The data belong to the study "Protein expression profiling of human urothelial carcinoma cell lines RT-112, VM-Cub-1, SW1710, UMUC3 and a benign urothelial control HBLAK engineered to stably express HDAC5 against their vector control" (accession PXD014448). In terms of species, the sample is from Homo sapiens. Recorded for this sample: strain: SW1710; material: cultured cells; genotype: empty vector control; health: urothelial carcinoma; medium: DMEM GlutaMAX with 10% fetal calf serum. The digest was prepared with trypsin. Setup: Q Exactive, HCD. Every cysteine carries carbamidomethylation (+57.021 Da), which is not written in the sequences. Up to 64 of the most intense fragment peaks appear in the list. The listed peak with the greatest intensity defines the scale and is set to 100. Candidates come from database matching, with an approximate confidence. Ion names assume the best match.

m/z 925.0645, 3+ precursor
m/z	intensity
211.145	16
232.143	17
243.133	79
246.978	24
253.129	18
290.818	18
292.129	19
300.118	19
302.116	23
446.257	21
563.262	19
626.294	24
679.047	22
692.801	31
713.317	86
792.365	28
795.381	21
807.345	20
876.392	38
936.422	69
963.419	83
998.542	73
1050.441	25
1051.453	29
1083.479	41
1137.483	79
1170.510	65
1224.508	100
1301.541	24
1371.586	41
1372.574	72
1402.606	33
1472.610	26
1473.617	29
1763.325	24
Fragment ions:
* 1224.508 = y12
* 713.317 = y7
* 963.419 = y9
* 1137.483 = y11
* 936.422 = b10
* 1170.510 = b12
* 1083.479 = b11
* 1371.586 = y13
* 876.392 = y8
* 1402.606 = b14
* 692.801 = b14-H2O++
* 1473.617 = y14 isotope
* 1051.453 = y10 isotope
* 792.365 = b8
* 1472.610 = y14
* 1050.441 = y10
* 1301.541 = b13
* 626.294 = y6
* 563.262 = b5
* 292.129 = int(GSF)
* 232.143 = y2
Leading candidate: RGSFDATGSGFSMTFSSSSYSSSGYGR (0.99)
Chemical formula: C117H169N33O44S
Precursor error: -0.2 ppm
Explained intensity: 67%
Bond coverage: 15 of 26
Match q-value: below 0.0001
Protein: Plectin (PLEC, Q15149)
Neutral mass: 2772.172 Da
Order not fixed by the main ion series: R1-D5, A6-G8, S9-G10, S22-Y25, G26-R27